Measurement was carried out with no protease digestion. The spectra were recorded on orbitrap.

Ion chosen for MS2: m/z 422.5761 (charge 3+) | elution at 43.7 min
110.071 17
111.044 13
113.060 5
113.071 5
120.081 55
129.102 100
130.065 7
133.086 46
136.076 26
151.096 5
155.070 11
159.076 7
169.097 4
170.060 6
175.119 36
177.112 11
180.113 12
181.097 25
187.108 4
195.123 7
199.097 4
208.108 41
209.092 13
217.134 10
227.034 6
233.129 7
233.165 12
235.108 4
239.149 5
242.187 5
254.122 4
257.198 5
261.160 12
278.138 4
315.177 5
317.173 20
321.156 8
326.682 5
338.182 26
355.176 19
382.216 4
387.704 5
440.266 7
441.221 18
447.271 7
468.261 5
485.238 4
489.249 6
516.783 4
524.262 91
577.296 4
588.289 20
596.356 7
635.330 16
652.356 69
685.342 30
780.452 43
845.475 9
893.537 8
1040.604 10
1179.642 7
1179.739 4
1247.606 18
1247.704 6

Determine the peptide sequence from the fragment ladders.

The precursor appears at m/z 422.5761 with charge 3+; its neutral mass is 1264.706 Da.

y fragments, read from the C-terminus, starting with one water and one proton (19.018):
y1 175.119: +156.101 = R
y2 338.182: +163.063 = Y
y3 524.262: +186.080 = W
y4 652.356: +128.094 = K
y5 780.452: +128.096 = K
y6 893.537: +113.085 = L/I
y7 1040.604: +147.067 = F
Final y -> MH+: 225.11 = possibly P + Q

Partial sequence: (225.11 Da)FLKKWYR. L = Leu or Ile.

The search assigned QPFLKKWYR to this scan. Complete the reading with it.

225.11 = QP (calculated 225.111)
Total: 1264.708 Da calculated, 1264.706 Da from the precursor.

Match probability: 0.99
Marked peaks: 175.119 (y1 +R), 338.182 (y2 +Y), 524.262 (y3 +W), 652.356 (y4 +K), 326.682 (y4 2+), 780.452 (y5 +K), 893.537 (y6 +L), 447.271 (y6 2+), 1040.604 (y7 +F), 321.156 (y2-NH3), 254.122 (y3-NH3 2+), 635.330 (y4-NH3), 382.216 (y5-NH3 2+), 208.108 (b2-H2O), 209.092 (b2-NH3), 355.176 (b3-H2O), 468.261 (b4-H2O), 596.356 (b5-H2O), 233.165 (internal FL-CO), 242.187 (internal LK), 257.198 (internal KK), 261.160 (internal FL), 120.081 (imm(F)), 136.076 (imm(Y))